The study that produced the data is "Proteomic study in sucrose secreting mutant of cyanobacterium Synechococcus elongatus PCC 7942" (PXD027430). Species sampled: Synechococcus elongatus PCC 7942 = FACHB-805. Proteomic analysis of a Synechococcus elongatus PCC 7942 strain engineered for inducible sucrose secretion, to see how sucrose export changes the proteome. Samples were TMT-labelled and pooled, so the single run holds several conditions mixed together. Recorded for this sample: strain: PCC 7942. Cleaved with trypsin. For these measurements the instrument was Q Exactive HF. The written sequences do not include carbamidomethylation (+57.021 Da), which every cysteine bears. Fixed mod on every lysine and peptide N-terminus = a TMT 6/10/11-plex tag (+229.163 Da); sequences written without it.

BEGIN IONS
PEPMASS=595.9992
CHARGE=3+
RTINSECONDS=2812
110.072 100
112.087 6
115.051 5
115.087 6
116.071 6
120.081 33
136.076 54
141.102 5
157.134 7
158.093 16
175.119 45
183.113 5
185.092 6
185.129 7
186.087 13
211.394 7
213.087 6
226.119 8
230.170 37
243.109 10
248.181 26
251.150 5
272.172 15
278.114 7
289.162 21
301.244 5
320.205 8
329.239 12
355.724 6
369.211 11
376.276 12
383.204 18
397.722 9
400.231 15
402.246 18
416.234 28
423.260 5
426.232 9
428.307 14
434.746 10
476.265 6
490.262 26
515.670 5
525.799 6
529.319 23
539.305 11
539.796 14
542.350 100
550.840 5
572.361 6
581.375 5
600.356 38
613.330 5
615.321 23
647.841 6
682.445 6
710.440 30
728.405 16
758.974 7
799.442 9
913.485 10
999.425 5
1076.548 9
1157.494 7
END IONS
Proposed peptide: VVNPAYNALSQPQR
Match confidence: firm, 99%
Modified residues: only the fixed ones
Monoisotopic mass: 1784.9736 Da
Mass error: +1.2 ppm
Matched intensity: 43%
Bonds covered: 10 of 13
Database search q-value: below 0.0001
Taxon: Synechococcus elongatus
Fragment annotation:
- 112.087: R-NH3 immonium
- 136.076: Y immonium
- 158.093: y1-NH3
- 175.119: y1
- 230.170: cleaved tag
- 301.244: a1
- 329.239: b1
- 383.204: y3-NH3
- 400.231: y3
- 426.232: int LSQP
- 428.307: b2
- 542.350: b3
- 615.321: y5
- 682.445: a5
- 710.440: b5
- 728.405: y6
- 799.442: y7
- 913.485: y8
- 1076.548: y9